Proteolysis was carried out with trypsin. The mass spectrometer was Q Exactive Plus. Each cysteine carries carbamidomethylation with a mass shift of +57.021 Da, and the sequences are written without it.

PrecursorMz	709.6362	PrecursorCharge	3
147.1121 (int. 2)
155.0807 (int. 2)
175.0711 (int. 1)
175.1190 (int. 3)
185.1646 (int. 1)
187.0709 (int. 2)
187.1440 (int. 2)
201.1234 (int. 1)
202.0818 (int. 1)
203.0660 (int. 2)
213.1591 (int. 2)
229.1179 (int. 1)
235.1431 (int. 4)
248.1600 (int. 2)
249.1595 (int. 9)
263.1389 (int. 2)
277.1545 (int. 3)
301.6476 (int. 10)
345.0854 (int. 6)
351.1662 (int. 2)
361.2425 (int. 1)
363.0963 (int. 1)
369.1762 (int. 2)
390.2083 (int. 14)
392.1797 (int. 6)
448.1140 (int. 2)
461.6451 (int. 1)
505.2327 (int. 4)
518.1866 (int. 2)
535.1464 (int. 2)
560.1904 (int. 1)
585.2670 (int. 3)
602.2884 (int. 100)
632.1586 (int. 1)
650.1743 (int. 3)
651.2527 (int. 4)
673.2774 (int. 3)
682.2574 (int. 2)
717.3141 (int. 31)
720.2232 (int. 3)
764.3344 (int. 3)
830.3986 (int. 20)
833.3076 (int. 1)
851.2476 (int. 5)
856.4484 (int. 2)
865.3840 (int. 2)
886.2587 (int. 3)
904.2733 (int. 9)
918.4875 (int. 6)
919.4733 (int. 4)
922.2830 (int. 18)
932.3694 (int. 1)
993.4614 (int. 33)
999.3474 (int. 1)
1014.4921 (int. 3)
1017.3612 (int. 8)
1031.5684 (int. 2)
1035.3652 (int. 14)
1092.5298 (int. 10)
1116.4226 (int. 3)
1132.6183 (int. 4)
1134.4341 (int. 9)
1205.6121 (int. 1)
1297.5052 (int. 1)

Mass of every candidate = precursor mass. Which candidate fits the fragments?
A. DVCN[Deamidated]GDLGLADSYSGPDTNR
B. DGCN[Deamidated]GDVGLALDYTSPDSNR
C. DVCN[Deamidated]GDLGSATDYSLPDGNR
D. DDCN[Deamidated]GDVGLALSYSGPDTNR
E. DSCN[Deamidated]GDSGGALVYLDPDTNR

Answer: E (DSCN[Deamidated]GDSGGALVYLDPDTNR). The b and y ions that match come to 5 for A, 2 for B, 1 for C, 5 for D and 19 for E.

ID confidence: high, 95%
Ions assigned:
602.2884 y5
993.4614 y8
717.3141 y6
830.3986 y7
922.2830 b10
1035.3652 b11
390.2083 y3
301.6476 y5²⁺
1092.5298 y9
904.2733 b10-H2O
1134.4341 b12
249.1595 int(YL-CO)
1017.3612 b11-H2O
392.1797 int(YLD)
345.0854 b3-H2O
851.2476 b9
235.1431 int(VY-CO)
505.2327 y4
175.1190 y1
585.2670 y5-NH3
277.1545 int(YL)
1116.4226 b12-H2O
650.1743 b6
263.1389 int(VY)
203.0660 b2
535.1464 b5
213.1591 int(LV)
448.1140 int(CN[Deamidated]GD)
202.0818 int(SGG)
1205.6121 y10
1297.5052 b13
175.0711 a2
632.1586 b6-H2O
185.1646 int(LV-CO)
229.1179 int(LD)
201.1234 int(LD-CO)
363.0963 b3